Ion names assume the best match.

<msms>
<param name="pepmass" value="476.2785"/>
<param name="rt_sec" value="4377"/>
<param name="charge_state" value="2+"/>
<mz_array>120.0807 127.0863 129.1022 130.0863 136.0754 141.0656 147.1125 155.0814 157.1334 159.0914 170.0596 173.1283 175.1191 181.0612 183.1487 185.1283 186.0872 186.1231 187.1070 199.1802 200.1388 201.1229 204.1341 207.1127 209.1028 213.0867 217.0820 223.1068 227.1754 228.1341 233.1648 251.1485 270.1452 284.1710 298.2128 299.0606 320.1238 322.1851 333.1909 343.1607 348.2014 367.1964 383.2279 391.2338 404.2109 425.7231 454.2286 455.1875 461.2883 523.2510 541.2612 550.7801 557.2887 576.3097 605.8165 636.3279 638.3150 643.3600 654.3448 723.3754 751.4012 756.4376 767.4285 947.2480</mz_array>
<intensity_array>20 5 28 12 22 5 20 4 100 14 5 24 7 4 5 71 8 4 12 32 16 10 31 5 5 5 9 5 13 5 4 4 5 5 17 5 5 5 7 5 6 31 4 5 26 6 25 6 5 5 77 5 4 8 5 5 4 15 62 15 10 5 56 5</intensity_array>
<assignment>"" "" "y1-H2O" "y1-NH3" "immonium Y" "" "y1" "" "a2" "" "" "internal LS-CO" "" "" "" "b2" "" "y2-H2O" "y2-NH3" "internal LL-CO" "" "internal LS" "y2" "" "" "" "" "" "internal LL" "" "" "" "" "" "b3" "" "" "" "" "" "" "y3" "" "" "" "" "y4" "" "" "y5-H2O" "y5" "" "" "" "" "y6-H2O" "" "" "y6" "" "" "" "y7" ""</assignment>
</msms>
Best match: ALLLSSYGK (0.99)
Theoretical neutral mass: 950.5437 Da; Mass error: -1.3 ppm; Matched intensity: 68%; Bond coverage: 7 of 8; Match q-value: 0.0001; From protein: Protein ARV1 (ARV1, Q9H2C2); Species: Homo sapiens; Measured neutral mass: 950.542 Da; Order taken from the database: A1-L2

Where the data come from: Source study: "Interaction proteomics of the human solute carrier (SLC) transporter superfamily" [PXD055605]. Species of origin: Homo sapiens. Recorded for this sample: strain: HEK 293 Jump In T-REx; material: cells; genotype: overexpression of strep-HA-tagged SLC15A3; treatment: doxycycline induction; dose: 1 µg/mL doxycycline; time: 24 h induction; medium: high-glucose DMEM with 10% FBS; extract: StrepTactin affinity purification. enzyme=trypsin. Fragmentation was carried out by HCD, with Q Exactive as the instrument.